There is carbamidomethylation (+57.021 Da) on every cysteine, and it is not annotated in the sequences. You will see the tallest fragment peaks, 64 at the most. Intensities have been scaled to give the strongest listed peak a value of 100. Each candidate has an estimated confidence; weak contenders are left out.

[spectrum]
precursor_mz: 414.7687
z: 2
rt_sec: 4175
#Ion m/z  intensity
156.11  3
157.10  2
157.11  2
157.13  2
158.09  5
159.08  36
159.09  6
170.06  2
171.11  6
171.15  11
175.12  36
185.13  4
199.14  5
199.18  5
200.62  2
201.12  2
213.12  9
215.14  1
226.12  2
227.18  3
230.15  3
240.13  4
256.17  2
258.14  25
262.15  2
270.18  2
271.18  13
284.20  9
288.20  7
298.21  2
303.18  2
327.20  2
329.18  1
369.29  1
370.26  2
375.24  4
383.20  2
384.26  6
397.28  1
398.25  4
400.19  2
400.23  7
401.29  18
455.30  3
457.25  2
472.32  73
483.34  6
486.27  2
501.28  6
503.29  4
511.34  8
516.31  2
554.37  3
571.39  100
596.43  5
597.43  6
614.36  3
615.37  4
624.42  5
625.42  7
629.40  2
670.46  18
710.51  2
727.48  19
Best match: TGVVALIR
Confidence: confident
Close rivals: n/a
Formula: C37H69N11O10
Calculated mass: 827.5229 Da
Mass error: -0.0 ppm
From protein: Hippurate hydrolase (SPO1214, Q5LU44)
Location: 57-64
Species: Ruegeria pomeroyi
Precursor neutral mass: 827.523 Da
Stretches of unproven order: none
Fragment ions:
  157.10 internal GV
  157.11 y1-H2O
  157.13 internal AL-CO
  158.09 y1-NH3
  159.08 b2
  171.11 internal VA
  171.15 internal VV-CO
  175.12 y1
  185.13 internal AL
  199.14 internal VV
  199.18 internal LI-CO
  227.18 internal LI
  230.15 a3
  240.13 b3-H2O
  256.17 internal GVV
  258.14 b3
  270.18 internal VVA
  271.18 y2-NH3
  284.20 internal VAL
  288.20 y2
  298.21 internal ALI
  327.20 internal GVVA
  384.26 y3-NH3
  397.28 internal VALI
  401.29 y3
  455.30 y4-NH3
  472.32 y4
  554.37 y5-NH3
  571.39 y5
  670.46 y6
  727.48 y7
Likely interfering peptide: RIGALLITPQR [z=3] - y2 303.18, b4 398.25, y3 400.23, y4 501.28, b5 511.34, y5 614.36, b6 624.42

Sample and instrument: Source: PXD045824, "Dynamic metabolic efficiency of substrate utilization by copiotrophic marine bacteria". The study covers Alteromonas macleodii and Ruegeria pomeroyi DSS-3. The peptides result from digestion with trypsin. These spectra were measured on Orbitrap Fusion.